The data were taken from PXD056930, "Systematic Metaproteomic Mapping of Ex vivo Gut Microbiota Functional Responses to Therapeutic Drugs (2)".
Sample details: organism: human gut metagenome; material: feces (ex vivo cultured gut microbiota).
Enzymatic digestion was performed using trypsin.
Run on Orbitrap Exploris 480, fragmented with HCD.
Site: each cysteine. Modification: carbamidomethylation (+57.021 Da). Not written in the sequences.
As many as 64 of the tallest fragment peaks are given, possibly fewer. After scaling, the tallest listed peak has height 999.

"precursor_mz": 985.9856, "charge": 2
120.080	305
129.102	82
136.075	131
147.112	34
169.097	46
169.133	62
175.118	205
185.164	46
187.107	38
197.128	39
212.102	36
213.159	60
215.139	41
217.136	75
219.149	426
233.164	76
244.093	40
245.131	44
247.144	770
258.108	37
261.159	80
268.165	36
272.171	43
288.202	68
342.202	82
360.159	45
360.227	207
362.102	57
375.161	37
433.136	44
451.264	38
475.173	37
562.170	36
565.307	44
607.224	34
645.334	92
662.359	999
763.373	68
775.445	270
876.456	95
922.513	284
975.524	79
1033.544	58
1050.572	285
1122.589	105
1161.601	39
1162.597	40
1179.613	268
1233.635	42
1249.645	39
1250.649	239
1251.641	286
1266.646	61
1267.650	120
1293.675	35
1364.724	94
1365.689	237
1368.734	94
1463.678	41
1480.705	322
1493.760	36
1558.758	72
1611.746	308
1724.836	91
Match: VFIMDDAEQFLPNYLR
Probability correct: 99%
Also possible: none found
Mods: none
Monoisotopic mass: 1969.9608 Da
Precursor mass error: -2.1 ppm
Share of listed intensity explained: 77%
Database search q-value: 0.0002
Peaks accounted for:
m/z 120.080: imm F
m/z 136.075: imm Y
m/z 175.118: y1
m/z 212.102: PN internal
m/z 217.136: IM-28 internal
m/z 219.149: a2
m/z 233.164: FI-28 internal
m/z 245.131: IM internal
m/z 247.144: b2
m/z 258.108: EQ internal
m/z 261.159: FI internal
m/z 288.202: y2
m/z 360.159: IMD internal
m/z 360.227: b3
m/z 362.102: MDD internal
m/z 433.136: MDDA internal
m/z 451.264: y3
m/z 565.307: y4
m/z 645.334: y5-17
m/z 662.359: y5
m/z 775.445: y6
m/z 922.513: y7
m/z 1033.544: y8-17
m/z 1050.572: y8
m/z 1161.601: y9-18
m/z 1162.597: y9-18+i
m/z 1179.613: y9
m/z 1233.635: y10-17
m/z 1250.649: y10
m/z 1251.641: y10+i
m/z 1463.678: y12-17
m/z 1480.705: y12
m/z 1611.746: y13
m/z 1724.836: y14